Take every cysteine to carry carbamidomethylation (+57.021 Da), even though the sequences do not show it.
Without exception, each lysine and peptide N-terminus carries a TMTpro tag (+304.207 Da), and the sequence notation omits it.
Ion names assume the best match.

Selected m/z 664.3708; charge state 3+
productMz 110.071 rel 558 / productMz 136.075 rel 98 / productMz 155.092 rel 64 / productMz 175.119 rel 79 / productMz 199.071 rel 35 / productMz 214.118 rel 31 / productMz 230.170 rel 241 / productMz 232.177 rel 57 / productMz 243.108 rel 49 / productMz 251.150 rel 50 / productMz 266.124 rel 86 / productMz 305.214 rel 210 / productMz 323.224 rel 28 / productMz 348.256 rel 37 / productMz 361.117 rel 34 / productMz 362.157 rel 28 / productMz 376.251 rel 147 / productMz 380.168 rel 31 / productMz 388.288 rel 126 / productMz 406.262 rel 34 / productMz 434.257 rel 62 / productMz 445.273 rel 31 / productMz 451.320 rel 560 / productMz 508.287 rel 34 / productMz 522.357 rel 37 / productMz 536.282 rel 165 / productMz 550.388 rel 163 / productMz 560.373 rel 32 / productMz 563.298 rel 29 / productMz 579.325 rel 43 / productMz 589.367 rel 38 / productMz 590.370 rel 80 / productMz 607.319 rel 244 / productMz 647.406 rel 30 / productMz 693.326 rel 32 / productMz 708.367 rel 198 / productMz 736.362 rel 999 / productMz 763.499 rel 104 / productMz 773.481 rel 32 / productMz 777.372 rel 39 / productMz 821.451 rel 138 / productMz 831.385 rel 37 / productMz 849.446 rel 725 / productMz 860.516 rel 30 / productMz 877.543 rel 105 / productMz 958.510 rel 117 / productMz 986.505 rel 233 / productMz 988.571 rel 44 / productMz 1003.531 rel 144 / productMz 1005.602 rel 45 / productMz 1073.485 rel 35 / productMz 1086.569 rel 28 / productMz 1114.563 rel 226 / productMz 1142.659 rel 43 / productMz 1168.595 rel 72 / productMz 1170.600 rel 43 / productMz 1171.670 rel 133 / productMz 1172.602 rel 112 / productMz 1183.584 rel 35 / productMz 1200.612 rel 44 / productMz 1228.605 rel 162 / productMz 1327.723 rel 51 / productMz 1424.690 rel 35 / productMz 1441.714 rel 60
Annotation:
y1 451.320
y2 550.388
y4 763.499
y5 877.543
y6 1005.602
y7 1142.659
b1 376.251
b2 536.282
b3 607.319
b4 736.362
b5 849.446
b6 986.505
b7 1114.563
b8 1228.605
b10 1441.714
y3-NH3 647.406
y5-NH3 860.516
y6-NH3 988.571
b10-NH3 1424.690
a1 348.256
a2 508.287
a3 579.325
a4 708.367
a5 821.451
a6 958.510
a7 1086.569
a8 1200.612
internal-NV 214.118
internal-QN 243.108
internal-LH 251.150
internal-HQ 266.124
internal-CAE 361.117
internal-HQN 380.168
Imm-H 110.071
tag ion 305.214
Top candidate: ACAELHQNVNVK (prob. 99%)
Modifications: only the fixed ones | Calculated monoisotopic mass: 1990.0915 Da | Error: -0.5 ppm | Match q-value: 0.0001 | Source protein: Vacuolar protein sorting-associated protein 35 (Vps35, Q9EQH3) | Taxon: Mus musculus | Residues whose order the peaks leave open: V9-N10

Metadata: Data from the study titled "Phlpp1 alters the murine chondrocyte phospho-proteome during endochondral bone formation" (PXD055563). Organism of origin: Mus musculus. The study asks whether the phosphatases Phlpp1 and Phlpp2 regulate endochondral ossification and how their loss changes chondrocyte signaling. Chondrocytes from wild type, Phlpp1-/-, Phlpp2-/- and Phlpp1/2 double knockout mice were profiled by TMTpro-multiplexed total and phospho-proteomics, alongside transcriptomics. Peptides were produced with trypsin as the protease. The data come from Orbitrap Fusion Lumos.